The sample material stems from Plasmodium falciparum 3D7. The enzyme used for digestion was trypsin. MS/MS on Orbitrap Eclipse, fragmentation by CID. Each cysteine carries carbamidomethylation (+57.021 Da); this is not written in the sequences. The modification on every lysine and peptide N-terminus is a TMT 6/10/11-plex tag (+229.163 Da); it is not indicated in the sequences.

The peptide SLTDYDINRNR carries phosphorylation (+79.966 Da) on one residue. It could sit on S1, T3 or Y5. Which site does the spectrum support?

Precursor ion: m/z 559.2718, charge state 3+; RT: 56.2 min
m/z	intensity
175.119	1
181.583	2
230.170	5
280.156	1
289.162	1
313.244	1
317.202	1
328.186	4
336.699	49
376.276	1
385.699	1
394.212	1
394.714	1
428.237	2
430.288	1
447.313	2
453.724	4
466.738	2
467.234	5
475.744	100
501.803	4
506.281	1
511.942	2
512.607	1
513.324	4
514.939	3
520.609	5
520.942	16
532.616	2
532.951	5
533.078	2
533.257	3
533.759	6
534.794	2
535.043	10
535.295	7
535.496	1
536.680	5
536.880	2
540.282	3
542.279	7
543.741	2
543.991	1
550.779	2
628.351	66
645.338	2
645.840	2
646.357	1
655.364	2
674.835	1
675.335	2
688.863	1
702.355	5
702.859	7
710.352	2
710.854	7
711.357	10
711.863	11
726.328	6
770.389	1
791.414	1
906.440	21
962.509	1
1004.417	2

The observation of b1 at 317.202 and b2 at 430.288 is consistent with T3 and inconsistent with S1. Looking at y7++ at 475.744, y8++ at 533.257 and b4 at 726.328, the match is with T3, not with Y5. The site turns out to be T3: SLT(ph)DYDINRNR.

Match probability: 0.98
Fragment assignments:
y1: 175.12
cleaved tag: 230.17
y4++: 280.16
y2: 289.16
b1: 317.20
y5-NH3++: 328.19
y5++: 336.70
y6-NH3++: 385.70
y6++: 394.21
y3-NH3: 428.24
b2: 430.29
y7-H2O++: 466.74
y7-NH3++: 467.23
y7++: 475.74
b3-H3PO4: 513.32
y8++: 533.26
y4-NH3: 542.28
b4-H3PO4: 628.35
b9-H3PO4++: 645.34
b9-H3PO4++ isotope: 645.84
y5-NH3: 655.36
b10-H3PO4++: 702.36
b10-H3PO4++ isotope: 702.86
b4: 726.33
y6-NH3: 770.39
b5-H3PO4: 791.41
b6-H3PO4: 906.44
b6: 1004.42